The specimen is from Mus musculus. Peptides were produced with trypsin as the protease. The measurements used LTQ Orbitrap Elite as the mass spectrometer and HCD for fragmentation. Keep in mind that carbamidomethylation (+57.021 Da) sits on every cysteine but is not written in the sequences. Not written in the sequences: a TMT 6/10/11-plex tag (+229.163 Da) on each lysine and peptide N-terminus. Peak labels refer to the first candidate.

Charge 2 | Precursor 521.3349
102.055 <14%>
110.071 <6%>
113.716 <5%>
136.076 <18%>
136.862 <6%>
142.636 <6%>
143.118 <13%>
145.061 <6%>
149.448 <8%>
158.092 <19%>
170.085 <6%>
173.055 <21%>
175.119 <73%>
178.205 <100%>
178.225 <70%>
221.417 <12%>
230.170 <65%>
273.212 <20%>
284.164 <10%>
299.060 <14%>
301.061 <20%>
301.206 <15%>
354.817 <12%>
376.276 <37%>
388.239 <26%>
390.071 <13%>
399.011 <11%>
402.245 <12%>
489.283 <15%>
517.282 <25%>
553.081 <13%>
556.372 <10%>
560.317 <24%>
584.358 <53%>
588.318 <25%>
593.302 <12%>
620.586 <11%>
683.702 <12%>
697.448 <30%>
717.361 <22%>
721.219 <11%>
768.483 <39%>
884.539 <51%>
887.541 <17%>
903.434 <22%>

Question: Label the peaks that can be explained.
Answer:
y1: 175.12
cleaved tag: 230.17
b4: 584.36
b6: 768.48
b5: 697.45
b2: 388.24
a1: 273.21
y1-17: 158.09
b1: 301.21

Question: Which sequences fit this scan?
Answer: {"ASPVLAVR": 0.98}